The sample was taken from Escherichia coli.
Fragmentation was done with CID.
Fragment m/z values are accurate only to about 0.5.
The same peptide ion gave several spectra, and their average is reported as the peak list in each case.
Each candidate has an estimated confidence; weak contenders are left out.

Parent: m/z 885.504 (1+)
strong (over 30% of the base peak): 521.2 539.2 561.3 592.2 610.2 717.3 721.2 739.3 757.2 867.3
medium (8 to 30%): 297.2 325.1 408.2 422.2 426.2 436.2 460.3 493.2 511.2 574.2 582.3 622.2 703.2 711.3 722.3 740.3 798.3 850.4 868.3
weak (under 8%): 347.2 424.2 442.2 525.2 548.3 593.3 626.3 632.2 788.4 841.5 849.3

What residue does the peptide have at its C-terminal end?
K (lysine).

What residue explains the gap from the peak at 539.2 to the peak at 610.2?
Observed 71.0, residue mass 71.0, matched to alanine (A).

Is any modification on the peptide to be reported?
The answer is no.

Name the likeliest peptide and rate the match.
PAGVTLAEK
Confidence: very strong, 99%
Other possibilities: nothing close

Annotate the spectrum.
867.3 → parent-H2O
721.2 → b8-H2O
739.3 → b8
592.2 → b7-H2O
521.2 → b6-H2O
610.2 → b7
561.3 → y5
717.3 → y7
539.2 → b6
408.2 → b5-H2O
460.3 → y4
325.1 → b4
511.2 → a6
582.3 → a7
297.2 → a4
426.2 → b5
740.3 → b8 13C
722.3 → b8-H2O 13C
711.3 → a8
788.4 → y8
593.3 → b7-H2O 13C

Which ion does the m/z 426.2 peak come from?
Assignment for m/z 426.2: b5, i.e. the first 5 residues (PAGVT), charge 1+.

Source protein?
Periplasmic oligopeptide-binding protein OppA (oppA, P23843), residues 30 to 38.

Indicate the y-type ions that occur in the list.
y4, y5, y7 and y8.

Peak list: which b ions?
b4, b5, b6, b7 and b8.